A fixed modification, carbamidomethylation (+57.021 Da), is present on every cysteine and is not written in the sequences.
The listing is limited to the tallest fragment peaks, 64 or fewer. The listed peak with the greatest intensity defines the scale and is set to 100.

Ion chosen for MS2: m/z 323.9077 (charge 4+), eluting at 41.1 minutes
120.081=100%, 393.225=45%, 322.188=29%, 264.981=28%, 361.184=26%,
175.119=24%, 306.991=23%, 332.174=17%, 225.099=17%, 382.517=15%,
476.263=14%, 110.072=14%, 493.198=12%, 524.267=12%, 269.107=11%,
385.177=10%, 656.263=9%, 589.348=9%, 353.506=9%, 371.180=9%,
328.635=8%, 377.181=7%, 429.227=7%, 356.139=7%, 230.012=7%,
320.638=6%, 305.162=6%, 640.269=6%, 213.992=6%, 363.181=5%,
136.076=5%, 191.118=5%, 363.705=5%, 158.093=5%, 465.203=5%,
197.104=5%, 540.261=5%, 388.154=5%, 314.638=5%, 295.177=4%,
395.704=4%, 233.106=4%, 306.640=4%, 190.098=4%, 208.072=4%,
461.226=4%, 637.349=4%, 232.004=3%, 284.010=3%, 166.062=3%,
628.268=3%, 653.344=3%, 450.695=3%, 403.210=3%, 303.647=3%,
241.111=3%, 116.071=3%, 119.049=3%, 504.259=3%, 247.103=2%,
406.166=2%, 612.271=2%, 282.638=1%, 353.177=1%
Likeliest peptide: FSHMHLM(+15.99)AFR
Confidence: leaning, 70%
Could also be: FSHM(+15.99)HLMAFR (doubtful, 30%)
Protein match: S-adenosylmethionine sensor upstream of mTORC1 (SAMTOR, Q1RMZ1) | Location: 310-319 | Organism: Homo sapiens | Precursor neutral mass: 1291.602 Da
Annotated peaks, taking the likeliest candidate:
- 120.081: immonium F
- 393.225: y3
- 322.188: y2
- 175.119: y1
- 225.099: int. SH
- 382.517: y9^3
- 476.263: y4-64
- 110.072: immonium H
- 493.198: int. SHMH
- 269.107: int. HM
- 589.348: y5-64
- 353.506: y8^3
- 377.181: b6^2
- 429.227: y7-64^2
- 356.139: int. SHM
- 320.638: b5^2
- 305.162: y2-17
- 640.269: b5
- 363.705: y6-64^2
- 158.093: y1-17
- 197.104: int. SH-28
- 540.261: y4
- 395.704: y6^2
- 461.226: y7^2
- 653.344: y5
- 450.695: b7^2
- 241.111: int. HM-28
- 406.166: int. HMH
- 612.271: a5

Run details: The sample under study is from Homo sapiens. Digestion enzyme: trypsin. MS2 fragmentation method: HCD.